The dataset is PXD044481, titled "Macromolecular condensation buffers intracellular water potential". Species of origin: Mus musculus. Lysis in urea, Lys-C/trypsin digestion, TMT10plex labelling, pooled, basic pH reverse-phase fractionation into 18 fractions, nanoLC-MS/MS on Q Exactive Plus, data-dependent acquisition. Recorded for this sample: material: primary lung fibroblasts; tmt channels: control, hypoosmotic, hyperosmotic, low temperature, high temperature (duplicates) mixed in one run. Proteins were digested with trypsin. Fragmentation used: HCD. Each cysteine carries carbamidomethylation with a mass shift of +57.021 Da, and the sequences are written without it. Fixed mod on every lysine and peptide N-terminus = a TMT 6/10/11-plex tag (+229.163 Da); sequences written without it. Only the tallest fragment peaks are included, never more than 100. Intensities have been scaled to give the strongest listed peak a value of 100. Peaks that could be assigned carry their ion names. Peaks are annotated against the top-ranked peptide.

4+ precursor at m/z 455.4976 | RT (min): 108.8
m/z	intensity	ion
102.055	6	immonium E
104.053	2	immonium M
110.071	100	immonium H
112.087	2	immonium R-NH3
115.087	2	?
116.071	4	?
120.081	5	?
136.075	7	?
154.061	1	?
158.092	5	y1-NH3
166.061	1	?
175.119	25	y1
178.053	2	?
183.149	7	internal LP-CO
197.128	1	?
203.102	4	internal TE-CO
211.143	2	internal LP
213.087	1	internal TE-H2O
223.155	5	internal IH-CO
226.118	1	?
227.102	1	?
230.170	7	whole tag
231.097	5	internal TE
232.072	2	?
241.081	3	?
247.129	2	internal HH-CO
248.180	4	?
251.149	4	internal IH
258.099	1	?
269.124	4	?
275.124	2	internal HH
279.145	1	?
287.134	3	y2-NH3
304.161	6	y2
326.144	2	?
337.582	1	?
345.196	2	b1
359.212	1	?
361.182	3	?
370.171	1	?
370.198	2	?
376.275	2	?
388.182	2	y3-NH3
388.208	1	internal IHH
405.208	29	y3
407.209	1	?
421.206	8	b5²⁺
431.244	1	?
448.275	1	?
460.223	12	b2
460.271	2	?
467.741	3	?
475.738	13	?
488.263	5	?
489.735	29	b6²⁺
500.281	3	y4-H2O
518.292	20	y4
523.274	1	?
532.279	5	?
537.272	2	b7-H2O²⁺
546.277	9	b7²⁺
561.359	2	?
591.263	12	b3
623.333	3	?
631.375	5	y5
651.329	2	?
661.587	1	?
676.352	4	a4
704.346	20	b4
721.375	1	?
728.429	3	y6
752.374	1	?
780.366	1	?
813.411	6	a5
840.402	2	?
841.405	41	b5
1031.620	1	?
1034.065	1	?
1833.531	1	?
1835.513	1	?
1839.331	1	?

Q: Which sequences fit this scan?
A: DDMIHHLPLLTER (confidence 99%)

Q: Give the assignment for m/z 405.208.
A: mz=405.208; ion=y3; description=the last 3 residues (TER), charge 1+

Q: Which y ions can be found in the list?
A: y1, y2, y3, y4, y5 and y6.

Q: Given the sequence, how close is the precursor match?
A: The calculated m/z equals 455.4988; accordingly, the error equals -2.6 ppm.

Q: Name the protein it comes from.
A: MKIAA0225 protein (Nup205, Q6ZQG1), residues 351 to 363.